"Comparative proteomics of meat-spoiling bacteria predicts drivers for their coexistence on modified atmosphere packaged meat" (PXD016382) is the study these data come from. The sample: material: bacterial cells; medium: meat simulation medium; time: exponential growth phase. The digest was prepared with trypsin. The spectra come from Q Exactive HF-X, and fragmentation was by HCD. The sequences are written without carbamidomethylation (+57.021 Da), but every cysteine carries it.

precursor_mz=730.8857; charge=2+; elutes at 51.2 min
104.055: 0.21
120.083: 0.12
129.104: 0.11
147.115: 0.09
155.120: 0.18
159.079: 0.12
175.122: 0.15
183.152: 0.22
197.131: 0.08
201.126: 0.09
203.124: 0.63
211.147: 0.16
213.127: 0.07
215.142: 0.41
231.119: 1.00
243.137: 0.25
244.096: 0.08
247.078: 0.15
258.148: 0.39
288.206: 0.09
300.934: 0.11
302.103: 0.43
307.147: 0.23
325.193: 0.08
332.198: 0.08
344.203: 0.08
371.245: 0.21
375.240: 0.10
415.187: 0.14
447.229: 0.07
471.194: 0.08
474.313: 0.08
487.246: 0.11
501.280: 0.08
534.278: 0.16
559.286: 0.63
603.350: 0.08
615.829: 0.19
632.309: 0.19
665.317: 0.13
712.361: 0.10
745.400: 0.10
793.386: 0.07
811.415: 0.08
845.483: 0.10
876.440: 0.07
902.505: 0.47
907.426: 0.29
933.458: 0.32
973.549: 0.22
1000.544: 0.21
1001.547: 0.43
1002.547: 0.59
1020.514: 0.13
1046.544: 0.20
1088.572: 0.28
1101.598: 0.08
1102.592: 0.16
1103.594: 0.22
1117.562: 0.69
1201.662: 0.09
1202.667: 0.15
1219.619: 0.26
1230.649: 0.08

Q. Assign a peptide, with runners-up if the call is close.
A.
#1 VMLPLNQMGAVCK | high, 99%

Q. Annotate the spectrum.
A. b(2) = 231.119, y(10) = 1117.562, y(10)++ = 559.286, a(2) = 203.124, y(8) = 907.426, y(2) = 307.147, M immonium = 104.055, y(11)++ = 615.829, y(5) = 534.278, y(6) = 665.317, y(9) = 1020.514, y(1)-H2O = 129.104, y(1) = 147.115, y(11) = 1230.649, b(3) = 344.203, internal PLN = 325.193, y(7) = 793.386
Probable co-eluting peptide: EIMDAGIEEVSIR (2+), giving y(1) = 175.122, b(2) = 243.137, y(2) = 288.206, y(3) = 375.240, y(4) = 474.313, y(5) = 603.350, y(7) = 845.483, y(8) = 902.505, y(9) = 973.549, y(10) = 1088.572, y(11) = 1219.619